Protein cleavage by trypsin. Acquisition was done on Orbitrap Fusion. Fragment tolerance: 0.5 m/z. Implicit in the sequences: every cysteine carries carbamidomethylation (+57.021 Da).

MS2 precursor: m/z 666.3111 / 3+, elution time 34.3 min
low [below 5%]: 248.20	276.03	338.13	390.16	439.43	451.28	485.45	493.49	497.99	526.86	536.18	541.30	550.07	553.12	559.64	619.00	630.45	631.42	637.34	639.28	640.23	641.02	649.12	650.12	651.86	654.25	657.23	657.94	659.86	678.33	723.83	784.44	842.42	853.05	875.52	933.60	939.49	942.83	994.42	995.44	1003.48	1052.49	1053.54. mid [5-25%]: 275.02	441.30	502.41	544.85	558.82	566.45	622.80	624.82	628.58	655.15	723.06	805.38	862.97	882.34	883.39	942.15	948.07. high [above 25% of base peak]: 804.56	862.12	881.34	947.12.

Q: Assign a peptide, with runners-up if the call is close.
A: NCDYISLHIPFMEETK 99%

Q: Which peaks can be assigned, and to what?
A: 862.12: y14^2, 881.34: y7, 804.56: y13^2, 723.06: y12^2, 502.41: b8^2, 882.34: y7 iso1, 558.82: b9^2, 628.58: y15^3, 275.02: b2, 566.45: y9^2, 441.30: y7^2, 994.42: y8, 1003.48: b8, 875.52: b14^2, 553.12: b4, 390.16: b3, 637.34: y5, 995.44: y8 iso1, 784.44: y6, 248.20: y2

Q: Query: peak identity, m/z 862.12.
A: That's y14^2 at m/z 862.12, in other words the last 14 residues (DYISLHIPFMEETK), charge 2+.

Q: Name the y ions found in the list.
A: y2, y5, y6, y7, y8, y9, y12, y13, y14 and y15.